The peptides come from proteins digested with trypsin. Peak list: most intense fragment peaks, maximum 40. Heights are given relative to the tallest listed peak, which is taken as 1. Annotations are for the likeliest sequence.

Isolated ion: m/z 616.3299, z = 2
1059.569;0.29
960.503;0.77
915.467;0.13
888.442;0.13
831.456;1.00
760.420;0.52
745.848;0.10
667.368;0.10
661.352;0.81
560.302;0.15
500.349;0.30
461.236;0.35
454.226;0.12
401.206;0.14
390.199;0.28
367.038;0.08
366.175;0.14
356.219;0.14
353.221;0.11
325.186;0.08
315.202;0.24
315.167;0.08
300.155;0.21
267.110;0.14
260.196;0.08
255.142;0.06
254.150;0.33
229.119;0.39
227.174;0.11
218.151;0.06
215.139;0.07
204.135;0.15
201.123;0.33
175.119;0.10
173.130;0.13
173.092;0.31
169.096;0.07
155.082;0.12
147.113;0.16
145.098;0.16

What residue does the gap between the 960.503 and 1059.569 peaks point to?
It works out to 99.066, which fits valine (V) (residue mass 99.068).

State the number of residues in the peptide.
Residue count: 13.

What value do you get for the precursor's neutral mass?
Using (m/z − 1.00728) × 2, the mass is 1230.645 Da.

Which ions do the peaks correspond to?
y1 +K: 147.113
y2 +G: 204.135
y4 +GE: 390.199
y5 +A: 461.236
y6 +V: 560.302
y7 +T: 661.352
y8 +V: 760.420
y9 +A: 831.456
y10 +E: 960.503
y11 +V: 1059.569
b2 +AT: 173.092
b4 +VE: 401.206
y3-18: 315.167
b2-18: 155.082
b3-18: 254.150
b5-18: 454.226
a2: 145.098
int TV-28: 173.130
int TV: 201.123
int VE: 229.119
int VEA: 300.155

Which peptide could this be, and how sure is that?
ATVEAVTVAGEGK [very high]